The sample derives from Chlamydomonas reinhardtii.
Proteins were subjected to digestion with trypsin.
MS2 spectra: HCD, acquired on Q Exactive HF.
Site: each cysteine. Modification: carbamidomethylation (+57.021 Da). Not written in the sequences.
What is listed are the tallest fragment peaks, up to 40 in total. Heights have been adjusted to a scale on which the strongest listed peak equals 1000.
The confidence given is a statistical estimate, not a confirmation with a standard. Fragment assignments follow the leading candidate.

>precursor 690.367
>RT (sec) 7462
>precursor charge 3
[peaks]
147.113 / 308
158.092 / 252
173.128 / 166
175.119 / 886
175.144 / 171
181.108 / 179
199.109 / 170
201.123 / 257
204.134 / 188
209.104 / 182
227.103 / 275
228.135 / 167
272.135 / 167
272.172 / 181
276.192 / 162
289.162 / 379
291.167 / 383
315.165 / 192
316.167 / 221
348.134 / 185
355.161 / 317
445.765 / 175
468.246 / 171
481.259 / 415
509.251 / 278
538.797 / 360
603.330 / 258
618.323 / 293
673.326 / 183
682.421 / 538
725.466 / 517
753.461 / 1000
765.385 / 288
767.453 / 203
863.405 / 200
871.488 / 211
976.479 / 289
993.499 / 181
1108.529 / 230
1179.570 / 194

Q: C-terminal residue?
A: It is arginine (R).

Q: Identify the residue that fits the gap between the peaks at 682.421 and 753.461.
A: They sit 71.040 apart, and that matches alanine (A) (residue mass 71.037).

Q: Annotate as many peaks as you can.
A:
m/z 175.119: y1
m/z 289.162: y2
m/z 618.323: y5
m/z 765.385: y6
m/z 993.499: y8
m/z 1108.529: y9
m/z 1179.570: y10
m/z 682.421: b6
m/z 753.461: b7
m/z 445.765: b8²⁺
m/z 538.797: b10²⁺
m/z 158.092: y1-NH3
m/z 272.135: y2-NH3
m/z 976.479: y8-NH3
m/z 725.466: a7
m/z 173.128: int(SL-CO)
m/z 181.108: int(AH-CO)
m/z 201.123: int(SL)
m/z 209.104: int(AH)

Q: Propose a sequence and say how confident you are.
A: LRDILAAHADEVFSLENR (99%)